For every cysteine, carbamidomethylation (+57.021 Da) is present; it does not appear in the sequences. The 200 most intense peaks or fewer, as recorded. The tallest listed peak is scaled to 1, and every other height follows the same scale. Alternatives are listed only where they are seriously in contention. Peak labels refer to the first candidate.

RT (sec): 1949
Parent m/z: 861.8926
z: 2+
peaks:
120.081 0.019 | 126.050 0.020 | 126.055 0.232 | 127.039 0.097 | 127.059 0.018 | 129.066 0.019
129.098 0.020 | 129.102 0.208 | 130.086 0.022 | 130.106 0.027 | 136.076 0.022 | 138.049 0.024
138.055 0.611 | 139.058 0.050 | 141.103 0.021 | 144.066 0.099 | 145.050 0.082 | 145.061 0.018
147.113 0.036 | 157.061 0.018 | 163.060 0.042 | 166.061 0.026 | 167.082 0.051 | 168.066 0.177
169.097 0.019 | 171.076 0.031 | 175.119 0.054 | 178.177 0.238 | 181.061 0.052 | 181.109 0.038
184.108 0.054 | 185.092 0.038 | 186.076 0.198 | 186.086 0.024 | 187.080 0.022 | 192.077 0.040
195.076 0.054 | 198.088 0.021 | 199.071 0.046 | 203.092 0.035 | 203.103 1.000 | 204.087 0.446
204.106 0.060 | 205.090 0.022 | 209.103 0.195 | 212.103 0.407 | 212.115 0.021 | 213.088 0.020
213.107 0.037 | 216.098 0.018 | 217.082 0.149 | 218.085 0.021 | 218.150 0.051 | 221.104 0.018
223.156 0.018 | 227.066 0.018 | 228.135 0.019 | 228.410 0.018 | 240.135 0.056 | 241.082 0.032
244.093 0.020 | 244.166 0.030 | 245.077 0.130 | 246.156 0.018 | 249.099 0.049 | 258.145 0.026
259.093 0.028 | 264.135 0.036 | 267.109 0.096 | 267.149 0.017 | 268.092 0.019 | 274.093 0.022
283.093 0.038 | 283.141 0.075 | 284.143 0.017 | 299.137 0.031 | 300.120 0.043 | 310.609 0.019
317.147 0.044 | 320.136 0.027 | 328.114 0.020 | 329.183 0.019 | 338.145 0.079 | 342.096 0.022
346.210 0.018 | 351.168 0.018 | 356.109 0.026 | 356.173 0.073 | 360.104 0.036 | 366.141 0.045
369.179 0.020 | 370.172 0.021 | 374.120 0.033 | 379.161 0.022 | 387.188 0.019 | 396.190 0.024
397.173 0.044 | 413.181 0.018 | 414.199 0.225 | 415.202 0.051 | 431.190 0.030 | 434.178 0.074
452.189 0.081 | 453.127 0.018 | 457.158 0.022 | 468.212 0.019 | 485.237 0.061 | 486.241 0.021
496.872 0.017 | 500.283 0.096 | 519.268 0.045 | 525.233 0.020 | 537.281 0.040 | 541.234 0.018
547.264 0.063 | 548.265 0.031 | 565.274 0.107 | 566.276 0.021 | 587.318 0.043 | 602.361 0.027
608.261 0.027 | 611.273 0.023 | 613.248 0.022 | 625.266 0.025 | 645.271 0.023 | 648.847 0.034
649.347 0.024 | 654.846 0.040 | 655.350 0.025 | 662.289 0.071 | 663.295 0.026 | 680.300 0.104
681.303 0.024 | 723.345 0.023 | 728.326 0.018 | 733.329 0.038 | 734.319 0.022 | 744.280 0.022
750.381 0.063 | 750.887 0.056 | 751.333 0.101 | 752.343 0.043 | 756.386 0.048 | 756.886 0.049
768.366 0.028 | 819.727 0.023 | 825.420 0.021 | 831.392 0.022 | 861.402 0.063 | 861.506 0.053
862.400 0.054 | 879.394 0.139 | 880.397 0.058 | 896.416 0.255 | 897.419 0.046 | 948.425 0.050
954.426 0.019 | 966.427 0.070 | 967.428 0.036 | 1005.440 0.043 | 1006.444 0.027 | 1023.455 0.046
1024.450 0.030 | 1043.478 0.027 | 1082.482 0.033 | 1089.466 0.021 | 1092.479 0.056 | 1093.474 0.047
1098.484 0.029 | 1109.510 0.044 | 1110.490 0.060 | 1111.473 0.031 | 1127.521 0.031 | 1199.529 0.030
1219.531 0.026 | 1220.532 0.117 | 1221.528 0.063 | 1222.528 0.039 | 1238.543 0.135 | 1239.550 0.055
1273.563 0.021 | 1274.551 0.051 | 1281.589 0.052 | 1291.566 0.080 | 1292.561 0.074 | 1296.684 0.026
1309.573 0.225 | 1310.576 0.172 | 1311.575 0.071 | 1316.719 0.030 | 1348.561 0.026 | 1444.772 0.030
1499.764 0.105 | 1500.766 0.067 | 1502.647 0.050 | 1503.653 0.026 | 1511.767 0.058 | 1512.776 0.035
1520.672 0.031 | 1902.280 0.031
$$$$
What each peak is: 185.092 = y2-H2O; 203.103 = y2; 204.106 = y2 isotope; 249.099 = b2-H2O; 267.109 = b2; 283.141 = APN internal; 284.143 = APN internal isotope; 299.137 = y3-H2O; 300.120 = y3-NH3; 317.147 = y3; 320.136 = b3-H2O; 338.145 = b3; 396.190 = y4-H2O; 397.173 = y4-NH3; 414.199 = y4; 415.202 = y4 isotope; 434.178 = b4-H2O; 452.189 = b4; 468.212 = y5-NH3; 485.237 = y5; 486.241 = y5 isotope; 537.281 = a5; 547.264 = b5-H2O; 548.265 = b5-H2O isotope; 565.274 = b5; 566.276 = b5 isotope; 662.289 = b6-H2O; 663.295 = b6-H2O isotope; 680.300 = b6; 681.303 = b6 isotope; 723.345 = a7; 733.329 = b7-H2O; 734.319 = b7-NH3; 751.333 = b7; 752.343 = b7 isotope; 879.394 = b8; 880.397 = b8 isotope; 948.425 = b9-H2O; 954.426 = y10-H2O; 966.427 = b9; 967.428 = b9 isotope; 1005.440 = b10-H2O; 1006.444 = b10-H2O isotope; 1023.455 = b10; 1024.450 = b10 isotope; 1043.478 = y11; 1082.482 = a11; 1092.479 = b11-H2O; 1093.474 = b11-H2O isotope; 1110.490 = b11; 1220.532 = b12-H2O; 1221.528 = b12-H2O isotope; 1222.528 = b12-H2O 2nd isotope; 1238.543 = b12; 1239.550 = b12 isotope; 1281.589 = a13; 1291.566 = b13-H2O; 1292.561 = b13-H2O isotope; 1309.573 = b13; 1310.576 = b13 isotope; 1311.575 = b13 2nd isotope; 1502.647 = b15-H2O; 1503.653 = b15-H2O isotope; 1520.672 = b15
Peptide matches: {"EHANIDAQSGSQAPNPS": "99%"}
Mods: none; Formula: C69H107N23O29; Precursor error: +5.9 ppm; Explained intensity: 40%; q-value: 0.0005; From protein: NAD-dependent protein deacetylase sirtuin-2 (Sirt2, Q8VDQ8); Residues: 348-364; Species: Mus musculus; Precursor neutral mass: 1721.771 Da; Cleavage: one end was not made by the enzyme; Order taken from the database: E1-H2, P16-S17

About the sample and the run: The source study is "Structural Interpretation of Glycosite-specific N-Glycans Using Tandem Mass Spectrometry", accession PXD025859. The sample: organism: Mus musculus; material: brain; treatment: hexosaminidase. Proteins were digested with trypsin. Acquisition details: instrument Orbitrap Fusion Lumos, fragmentation HCD.